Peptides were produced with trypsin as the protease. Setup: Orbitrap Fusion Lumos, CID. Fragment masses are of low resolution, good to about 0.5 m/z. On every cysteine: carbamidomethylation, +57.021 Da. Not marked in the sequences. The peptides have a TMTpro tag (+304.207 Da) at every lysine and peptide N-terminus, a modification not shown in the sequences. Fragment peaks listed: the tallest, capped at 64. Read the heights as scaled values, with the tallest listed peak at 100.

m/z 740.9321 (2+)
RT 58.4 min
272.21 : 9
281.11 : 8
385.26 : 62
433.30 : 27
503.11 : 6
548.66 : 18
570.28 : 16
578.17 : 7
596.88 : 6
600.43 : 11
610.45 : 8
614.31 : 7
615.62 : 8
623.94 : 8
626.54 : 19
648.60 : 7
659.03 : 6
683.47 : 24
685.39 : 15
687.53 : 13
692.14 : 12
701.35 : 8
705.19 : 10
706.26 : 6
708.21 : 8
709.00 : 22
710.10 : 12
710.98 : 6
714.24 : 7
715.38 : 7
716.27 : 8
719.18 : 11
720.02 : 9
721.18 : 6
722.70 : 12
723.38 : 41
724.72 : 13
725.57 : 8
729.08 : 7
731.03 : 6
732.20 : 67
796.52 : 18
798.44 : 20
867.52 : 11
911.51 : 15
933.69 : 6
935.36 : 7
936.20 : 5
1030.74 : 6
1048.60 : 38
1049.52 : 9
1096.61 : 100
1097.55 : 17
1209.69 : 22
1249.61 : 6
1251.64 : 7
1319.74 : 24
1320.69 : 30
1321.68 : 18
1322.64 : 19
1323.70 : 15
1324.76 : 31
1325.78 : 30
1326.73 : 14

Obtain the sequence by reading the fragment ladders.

Given a precursor m/z of 740.9321 and a charge of 2+, the neutral mass equals 1479.850 Da.

The y series is read from the C-terminus and starts from water plus a proton (19.018):
y2 272.21: +253.19 = possibly P + R (order not shown)
y3 385.26: +113.05 = L/I
y5 614.31: +229.05 = possibly D + N, or Q + T (order not shown)
y6 685.39: +71.08 = A
y7 798.44: +113.05 = L/I
y8 911.51: +113.07 = L/I
y9 1048.60: +137.09 = H
Gap from the last y ion to MH+: 432.26 = Q with the terminal +304.21

b series read N-terminus first; origin at a proton (1.007):
b1 433.30: +432.29 = Q with the terminal +304.21
b2 570.28: +136.98 = H
b3 683.47: +113.19 = L/I
b4 796.52: +113.05 = L/I
b5 867.52: +71.00 = A
b7 1096.61: +229.09 = possibly D + N, or Q + T (order not shown)
b8 1209.69: +113.08 = L/I
From the last b ion to the whole peptide (MH+, less water): 253.16 = possibly P + R (order not shown)

That gives QHLLA(229.09 Da)L(253.19 Da); these steps do not settle the rest. L is written for L/I.

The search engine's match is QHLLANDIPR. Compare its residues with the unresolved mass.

229.09: ND, 229.070 by calculation
253.19: PR, 253.154 by calculation
Peptide mass: 1479.848 Da (calculated).

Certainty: very strong, 99%
Explained peaks: 272.21 [y2], 385.26 [y3], 433.30 [b1], 570.28 [b2], 614.31 [y5], 683.47 [b3], 685.39 [y6], 732.20 [precursor-H2O^2], 796.52 [b4], 798.44 [y7], 867.52 [b5], 911.51 [y8], 1048.60 [y9], 1049.52 [y9+i], 1096.61 [b7], 1097.55 [b7+i], 1209.69 [b8]